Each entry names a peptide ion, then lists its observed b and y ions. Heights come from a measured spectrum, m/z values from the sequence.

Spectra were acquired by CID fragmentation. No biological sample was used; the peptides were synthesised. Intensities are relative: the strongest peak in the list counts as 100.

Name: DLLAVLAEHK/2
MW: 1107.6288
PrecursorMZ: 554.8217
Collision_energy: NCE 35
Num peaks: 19
229.118 31 b2
284.172 11 y2
299.171 2 y5(2+)
342.202 41 b3
348.706 5 y6(2+)
384.224 6 y7(2+)
413.214 50 y3
440.766 77 y8(2+)
481.769 72 b9(2+)
484.251 44 y4
497.308 21 y9(2+)
512.308 31 b5
597.336 76 y5
625.392 15 b6
696.429 79 b7
767.441 100 y7
825.472 3 b8
880.525 35 y8
962.531 10 b9

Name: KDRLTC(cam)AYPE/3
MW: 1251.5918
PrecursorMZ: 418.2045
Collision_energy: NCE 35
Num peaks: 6
148.060 3 y1
245.113 53 y2
423.219 5 b7(2+)
504.750 55 b8(2+)
505.242 100 y8(2+)
553.277 28 b9(2+)

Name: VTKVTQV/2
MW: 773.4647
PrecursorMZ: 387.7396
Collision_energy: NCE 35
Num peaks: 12
118.086 10 y1
201.123 44 b2
246.145 12 y2
329.218 75 b3
338.205 3 y6(2+)
347.193 10 y3
428.287 11 b4
446.261 11 y4
529.334 18 b5
574.356 100 y5
657.393 71 b6
675.404 41 y6

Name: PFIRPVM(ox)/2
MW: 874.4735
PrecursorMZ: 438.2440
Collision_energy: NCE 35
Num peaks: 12
166.053 9 y1
245.128 36 b2
265.122 1 y2
355.721 6 b6(2+)
358.213 6 b3
362.174 10 y3
389.718 1 y6(2+)
514.314 11 b4
518.276 26 y4
631.360 100 y5
710.435 15 b6
778.428 26 y6

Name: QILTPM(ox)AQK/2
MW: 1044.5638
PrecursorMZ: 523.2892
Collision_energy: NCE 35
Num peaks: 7
242.150 7 b2
346.208 7 y3
355.234 3 b3
402.718 7 y7(2+)
590.297 100 y5
691.344 23 y6
804.428 23 y7

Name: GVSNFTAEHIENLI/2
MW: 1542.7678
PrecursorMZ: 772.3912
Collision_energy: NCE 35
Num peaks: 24
245.186 2 y2
359.229 2 y3
488.271 3 y4
505.241 2 b5
528.759 1 b10(2+)
593.809 1 y10(2+)
601.356 1 y5
606.288 3 b6
650.830 18 y11(2+)
677.325 3 b7
694.346 5 y12(2+)
706.844 100 b13(2+)
738.414 4 y6
743.880 28 y13(2+)
806.368 2 b8
867.457 3 y7
938.494 5 y8
943.427 2 b9
1039.542 9 y9
1056.511 8 b10
1185.553 16 b11
1186.610 8 y10
1299.596 10 b12
1300.653 5 y11

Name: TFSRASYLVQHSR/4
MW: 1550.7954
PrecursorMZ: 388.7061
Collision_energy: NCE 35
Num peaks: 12
175.119 2 y1
176.428 2 y4(3+)
249.123 7 b2
262.151 1 y2
313.672 2 y5(2+)
370.214 4 y6(2+)
399.210 3 y3
435.234 100 y11(3+)
451.746 2 y7(2+)
484.257 17 y12(3+)
492.257 1 b4
527.268 3 y4

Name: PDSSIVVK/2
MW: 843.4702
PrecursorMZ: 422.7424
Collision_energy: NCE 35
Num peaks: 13
147.113 16 y1
213.087 33 b2
246.181 14 y2
300.119 13 b3
345.250 8 y3
387.151 7 b4
458.334 5 y4
500.235 8 b5
545.366 11 y5
599.304 20 b6
632.398 100 y6
698.372 8 b7
747.425 69 y7